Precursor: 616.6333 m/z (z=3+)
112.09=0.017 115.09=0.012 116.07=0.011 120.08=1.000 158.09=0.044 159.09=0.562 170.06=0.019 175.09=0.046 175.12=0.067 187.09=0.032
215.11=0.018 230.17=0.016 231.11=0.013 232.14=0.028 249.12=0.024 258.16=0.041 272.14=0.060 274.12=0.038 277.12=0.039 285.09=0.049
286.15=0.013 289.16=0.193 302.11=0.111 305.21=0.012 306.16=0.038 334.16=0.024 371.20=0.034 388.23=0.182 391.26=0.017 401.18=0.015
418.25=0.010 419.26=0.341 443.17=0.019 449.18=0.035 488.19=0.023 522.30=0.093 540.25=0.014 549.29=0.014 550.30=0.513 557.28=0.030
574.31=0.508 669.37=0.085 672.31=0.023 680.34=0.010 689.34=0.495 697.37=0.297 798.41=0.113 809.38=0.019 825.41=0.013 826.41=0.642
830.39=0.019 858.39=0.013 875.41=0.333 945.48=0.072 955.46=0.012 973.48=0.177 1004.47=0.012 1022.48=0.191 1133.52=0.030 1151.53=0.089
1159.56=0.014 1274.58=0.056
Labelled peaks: [(175.12, "y1"), (232.14, "y2"), (289.16, "y3"), (388.23, "y4"), (574.31, "y5"), (689.34, "y6"), (875.41, "y7"), (1022.48, "y8"), (1151.53, "y9"), (419.26, "b1"), (550.30, "b2"), (697.37, "b3"), (826.41, "b4"), (973.48, "b5"), (1159.56, "b6"), (1274.58, "b7"), (158.09, "y1-NH3"), (215.11, "y2-NH3"), (272.14, "y3-NH3"), (371.20, "y4-NH3"), (557.28, "y5-NH3"), (672.31, "y6-NH3"), (858.39, "y7-NH3"), (1004.47, "y8-H2O"), (1133.52, "y9-H2O"), (680.34, "b3-NH3"), (809.38, "b4-NH3"), (955.46, "b5-H2O"), (391.26, "a1"), (522.30, "a2"), (669.37, "a3"), (798.41, "a4"), (945.48, "a5"), (249.12, "internal FE-CO"), (258.16, "internal WV-CO"), (274.12, "internal WD-CO"), (277.12, "internal FE"), (286.15, "internal WV"), (302.11, "internal WD"), (306.16, "internal FW-CO"), (334.16, "internal FW"), (401.18, "internal DWV"), (449.18, "internal FWD"), (488.19, "internal WDW"), (112.09, "imm R-NH3"), (120.08, "imm F"), (159.09, "imm W"), (305.21, "tag ion")]
Candidate sequences:
* [+304.2071]-NMFEFWDWVGGR (prob. 0.99)
Molecular formula: C81[13C]7H119N19[15N]2O21S
Theoretical neutral mass: 1846.8786 Da
Share of listed intensity explained: 96%
Taxon: Rattus norvegicus

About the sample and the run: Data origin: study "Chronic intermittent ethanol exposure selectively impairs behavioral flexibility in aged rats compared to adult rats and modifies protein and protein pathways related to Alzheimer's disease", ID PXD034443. This one is from Rattus norvegicus. The sample: material: hippocampus; time: young adult (8 weeks old at start); tmt mix: ethanol gavage and water gavage rats; fraction: 17. Protein digestion was performed with trypsin. Instrument = Q Exactive HF.